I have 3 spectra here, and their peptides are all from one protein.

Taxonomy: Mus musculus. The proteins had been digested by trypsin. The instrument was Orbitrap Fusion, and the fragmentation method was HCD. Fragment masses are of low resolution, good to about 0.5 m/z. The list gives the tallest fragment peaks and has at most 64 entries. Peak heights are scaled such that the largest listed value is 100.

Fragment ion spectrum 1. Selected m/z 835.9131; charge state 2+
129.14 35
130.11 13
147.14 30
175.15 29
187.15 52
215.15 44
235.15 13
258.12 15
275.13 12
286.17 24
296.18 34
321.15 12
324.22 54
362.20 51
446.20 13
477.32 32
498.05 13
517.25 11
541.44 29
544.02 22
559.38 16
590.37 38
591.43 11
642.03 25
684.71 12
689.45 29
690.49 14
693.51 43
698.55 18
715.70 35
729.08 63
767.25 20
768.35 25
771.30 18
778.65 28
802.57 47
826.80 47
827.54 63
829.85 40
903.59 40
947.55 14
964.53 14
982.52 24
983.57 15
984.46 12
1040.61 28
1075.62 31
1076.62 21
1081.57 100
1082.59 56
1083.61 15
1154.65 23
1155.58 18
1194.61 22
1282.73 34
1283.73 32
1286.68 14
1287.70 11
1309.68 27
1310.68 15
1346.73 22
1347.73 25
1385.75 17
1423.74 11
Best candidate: DVACGANHTLVLDSQK
Certainty: 99%
Peak identities:
129.14 35 y1-H2O
130.11 13 unassigned
147.14 30 y1
175.15 29 unassigned
187.15 52 a2
215.15 44 b2
235.15 13 unassigned
258.12 15 a3 or y2-NH3
275.13 12 y2
286.17 24 b3
296.18 34 unassigned
321.15 12 unassigned
324.22 54 unassigned
362.20 51 y3
446.20 13 b5
477.32 32 y4
498.05 13 unassigned
517.25 11 b6
541.44 29 b11²⁺
544.02 22 unassigned
559.38 16 unassigned
590.37 38 y5
591.43 11 y5 iso1
642.03 25 y12²⁺
684.71 12 unassigned
689.45 29 y6
690.49 14 y6 iso1
693.51 43 y13²⁺
698.55 18 unassigned
715.70 35 unassigned
729.08 63 y14²⁺
767.25 20 unassigned
768.35 25 b8
771.30 18 unassigned
778.65 28 y15²⁺
802.57 47 y7
826.80 47 precursor-H2O²⁺
827.54 63 unassigned
829.85 40 unassigned
903.59 40 y8
947.55 14 unassigned
964.53 14 b10-H2O
982.52 24 b10
983.57 15 b10 iso1
984.46 12 unassigned
1040.61 28 y9
1075.62 31 unassigned
1076.62 21 unassigned
1081.57 100 b11
1082.59 56 b11 iso1
1083.61 15 unassigned
1154.65 23 y10
1155.58 18 y10 iso1
1194.61 22 b12
1282.73 34 y12
1283.73 32 y12 iso1
1286.68 14 unassigned
1287.70 11 unassigned
1309.68 27 b13
1310.68 15 b13 iso1
1346.73 22 unassigned
1347.73 25 unassigned
1385.75 17 y13
1423.74 11 unassigned

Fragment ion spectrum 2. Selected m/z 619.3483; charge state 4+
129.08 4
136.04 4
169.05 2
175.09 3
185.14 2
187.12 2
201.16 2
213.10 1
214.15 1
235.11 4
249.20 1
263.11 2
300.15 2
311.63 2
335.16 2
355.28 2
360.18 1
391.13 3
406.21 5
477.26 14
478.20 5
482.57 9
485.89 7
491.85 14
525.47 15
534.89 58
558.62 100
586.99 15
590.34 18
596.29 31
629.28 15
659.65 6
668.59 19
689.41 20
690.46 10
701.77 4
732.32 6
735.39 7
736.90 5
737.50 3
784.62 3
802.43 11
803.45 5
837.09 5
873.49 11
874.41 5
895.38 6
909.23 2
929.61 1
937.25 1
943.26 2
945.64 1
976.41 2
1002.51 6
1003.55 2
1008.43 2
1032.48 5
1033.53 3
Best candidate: RVEAPRLIEALSHEAIVLAACGR
Certainty: 99%
Peak identities:
129.08 4 unassigned
136.04 4 unassigned
169.05 2 unassigned
175.09 3 y1
185.14 2 unassigned
187.12 2 unassigned
201.16 2 unassigned
213.10 1 unassigned
214.15 1 unassigned
235.11 4 unassigned
249.20 1 unassigned
263.11 2 unassigned
300.15 2 unassigned
311.63 2 unassigned
335.16 2 y3
355.28 2 unassigned
360.18 1 unassigned
391.13 3 unassigned
406.21 5 y4
477.26 14 y5
478.20 5 y5 iso1
482.57 9 unassigned
485.89 7 unassigned
491.85 14 b13³⁺
525.47 15 unassigned
534.89 58 b14³⁺
558.62 100 b15³⁺
586.99 15 unassigned
590.34 18 y6
596.29 31 b16³⁺
629.28 15 b17³⁺
659.65 6 unassigned
668.59 19 b12²⁺
689.41 20 y7
690.46 10 y7 iso1
701.77 4 unassigned
732.32 6 unassigned
735.39 7 unassigned
736.90 5 b13²⁺
737.50 3 unassigned
784.62 3 unassigned
802.43 11 y8
803.45 5 y8 iso1
837.09 5 b15²⁺
873.49 11 y9
874.41 5 y9 iso1
895.38 6 unassigned
909.23 2 unassigned
929.61 1 unassigned
937.25 1 unassigned
943.26 2 unassigned
945.64 1 unassigned
976.41 2 unassigned
1002.51 6 y10
1003.55 2 y10 iso1
1008.43 2 unassigned
1032.48 5 unassigned
1033.53 3 unassigned

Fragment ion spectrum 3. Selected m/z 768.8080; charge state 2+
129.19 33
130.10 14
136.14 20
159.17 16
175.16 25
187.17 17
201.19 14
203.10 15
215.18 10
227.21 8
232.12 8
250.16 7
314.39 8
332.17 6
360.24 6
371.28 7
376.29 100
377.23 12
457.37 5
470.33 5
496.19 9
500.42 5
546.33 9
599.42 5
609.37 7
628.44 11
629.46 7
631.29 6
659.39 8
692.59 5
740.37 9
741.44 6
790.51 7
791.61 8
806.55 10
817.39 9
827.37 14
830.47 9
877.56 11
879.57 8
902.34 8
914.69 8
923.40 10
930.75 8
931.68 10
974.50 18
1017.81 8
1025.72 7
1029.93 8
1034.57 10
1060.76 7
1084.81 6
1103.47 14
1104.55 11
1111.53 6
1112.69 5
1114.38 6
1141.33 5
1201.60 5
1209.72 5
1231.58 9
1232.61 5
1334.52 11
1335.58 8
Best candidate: MACGAEFSMLMDCK
Certainty: 99%
Peak identities:
129.19 33 y1-H2O
130.10 14 unassigned
136.14 20 unassigned
159.17 16 unassigned
175.16 25 a2
187.17 17 unassigned
201.19 14 unassigned
203.10 15 b2
215.18 10 unassigned
227.21 8 unassigned
232.12 8 y2-H2O
250.16 7 y2
314.39 8 unassigned
332.17 6 unassigned
360.24 6 unassigned
371.28 7 unassigned
376.29 100 unassigned
377.23 12 unassigned
457.37 5 unassigned
470.33 5 unassigned
496.19 9 y4
500.42 5 unassigned
546.33 9 unassigned
599.42 5 unassigned
609.37 7 y5
628.44 11 unassigned
629.46 7 unassigned
631.29 6 unassigned
659.39 8 unassigned
692.59 5 unassigned
740.37 9 y6
741.44 6 unassigned
790.51 7 unassigned
791.61 8 unassigned
806.55 10 unassigned
817.39 9 unassigned
827.37 14 y7
830.47 9 unassigned
877.56 11 unassigned
879.57 8 unassigned
902.34 8 unassigned
914.69 8 unassigned
923.40 10 unassigned
930.75 8 unassigned
931.68 10 unassigned
974.50 18 y8
1017.81 8 unassigned
1025.72 7 unassigned
1029.93 8 unassigned
1034.57 10 unassigned
1060.76 7 unassigned
1084.81 6 unassigned
1103.47 14 y9
1104.55 11 y9 iso1
1111.53 6 unassigned
1112.69 5 unassigned
1114.38 6 unassigned
1141.33 5 unassigned
1201.60 5 unassigned
1209.72 5 unassigned
1231.58 9 y11
1232.61 5 y11 iso1
1334.52 11 y12
1335.58 8 y12 iso1

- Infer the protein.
  Protein RCC2 (Rcc2, Q8BK67).

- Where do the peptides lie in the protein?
  RVEAPRLIEALSHEAIVLAACGR (187-209), MACGAEFSMLMDCK (257-270), DVACGANHTLVLDSQK (332-347).

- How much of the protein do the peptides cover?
  Out of 520 residues, 53; that is 10%.